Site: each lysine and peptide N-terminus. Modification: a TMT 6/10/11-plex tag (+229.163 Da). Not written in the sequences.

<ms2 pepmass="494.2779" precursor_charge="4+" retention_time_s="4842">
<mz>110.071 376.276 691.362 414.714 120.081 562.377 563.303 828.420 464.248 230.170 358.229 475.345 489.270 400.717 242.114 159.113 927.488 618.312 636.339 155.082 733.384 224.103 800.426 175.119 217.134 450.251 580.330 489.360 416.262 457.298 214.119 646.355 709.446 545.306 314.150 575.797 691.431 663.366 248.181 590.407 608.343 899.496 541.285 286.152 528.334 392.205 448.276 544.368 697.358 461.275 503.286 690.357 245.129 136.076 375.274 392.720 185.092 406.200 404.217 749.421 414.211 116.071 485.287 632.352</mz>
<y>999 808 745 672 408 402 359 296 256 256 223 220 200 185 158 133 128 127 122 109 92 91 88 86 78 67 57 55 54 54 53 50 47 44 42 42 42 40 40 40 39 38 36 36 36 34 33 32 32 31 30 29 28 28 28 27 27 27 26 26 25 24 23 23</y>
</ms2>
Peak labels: {"y1 +K": 376.276, "y2 +V": 475.345, "y3 +S": 562.377, "y4 +F": 709.446, "b2 +FA": 448.276, "b3 +D": 563.303, "b4 +Q": 691.362, "b5 +H": 828.420, "b5^2+": 414.714, "b6 +V": 927.488, "b6^2+": 464.248, "b8^2+ +PG": 541.285, "y3-H2O": 544.368, "y4-H2O": 691.431, "b5-NH3^2+": 406.200, "b9-H2O^2+": 575.797, "a4": 663.366, "a5": 800.426, "a6": 899.496, "internal-PG": 155.082, "internal-SP": 185.092, "internal-PF-CO": 217.134, "internal-PGS-H2O": 224.103, "internal-PGS": 242.114, "internal-PF": 245.129, "immonium H": 110.071, "immonium F": 120.081, "intact tag": 230.170}
Plausible peptides:
1) FADQHVPGSPFSVK (prob. 0.99)
Mods: only the fixed ones
Bond coverage: 10 of 13
Species: Homo sapiens
Precursor neutral mass: 1973.082 Da

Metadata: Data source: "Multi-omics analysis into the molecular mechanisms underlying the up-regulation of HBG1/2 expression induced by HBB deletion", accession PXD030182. Derived from Homo sapiens. Sample details: strain: HUDEP2; material: cells; mixed conditions: wild type and HBB knockout. The peptides come from proteins digested with trypsin. Peptides were fragmented with HCD and the spectra were recorded on LTQ Orbitrap.